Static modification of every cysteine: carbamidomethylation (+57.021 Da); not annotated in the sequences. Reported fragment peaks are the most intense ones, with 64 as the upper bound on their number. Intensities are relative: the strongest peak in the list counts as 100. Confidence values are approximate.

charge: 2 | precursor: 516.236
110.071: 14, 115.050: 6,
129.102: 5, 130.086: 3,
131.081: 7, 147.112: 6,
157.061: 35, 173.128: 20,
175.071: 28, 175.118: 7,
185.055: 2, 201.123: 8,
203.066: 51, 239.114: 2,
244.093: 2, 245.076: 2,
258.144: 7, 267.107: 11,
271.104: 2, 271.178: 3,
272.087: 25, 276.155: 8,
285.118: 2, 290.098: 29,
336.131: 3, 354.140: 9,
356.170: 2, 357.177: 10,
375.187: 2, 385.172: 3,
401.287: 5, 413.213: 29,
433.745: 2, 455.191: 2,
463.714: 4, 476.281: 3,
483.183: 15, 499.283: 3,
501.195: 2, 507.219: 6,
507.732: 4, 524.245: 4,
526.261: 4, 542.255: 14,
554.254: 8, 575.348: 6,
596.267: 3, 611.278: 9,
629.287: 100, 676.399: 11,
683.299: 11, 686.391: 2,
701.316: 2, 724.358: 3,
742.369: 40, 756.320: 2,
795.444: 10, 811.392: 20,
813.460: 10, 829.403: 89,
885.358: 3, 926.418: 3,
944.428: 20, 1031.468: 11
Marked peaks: 110.071 = immonium H | 129.102 = y1-18 | 130.086 = y1-17 | 147.112 = y1 | 173.128 = internal SL-28 | 175.071 = a2 | 185.055 = b2-18 | 201.123 = internal SL | 203.066 = b2 | 239.114 = internal EH-28 | 258.144 = y2-18 | 267.107 = internal EH | 272.087 = b3-18 | 276.155 = y2 | 290.098 = b3 | 336.131 = internal SEH-18 | 354.140 = internal SEH | 724.358 = y6-18 | 742.369 = y6 | 756.320 = b7 | 811.392 = y7-18 | 829.403 = y7 | 885.358 = b8 | 1031.468 = precursor
Possible peptides: {"DSSEHSLEK": 0.95}
Monoisotopic mass: 1030.4567 Da; Bond coverage: 4 of 8; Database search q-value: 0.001; Residues whose order the peaks leave open: D1-S2, E4-L7

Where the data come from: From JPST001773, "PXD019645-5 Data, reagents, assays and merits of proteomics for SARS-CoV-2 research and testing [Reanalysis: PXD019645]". Digestion protease: trypsin. What were the spectra measured on? Orbitrap Fusion Lumos.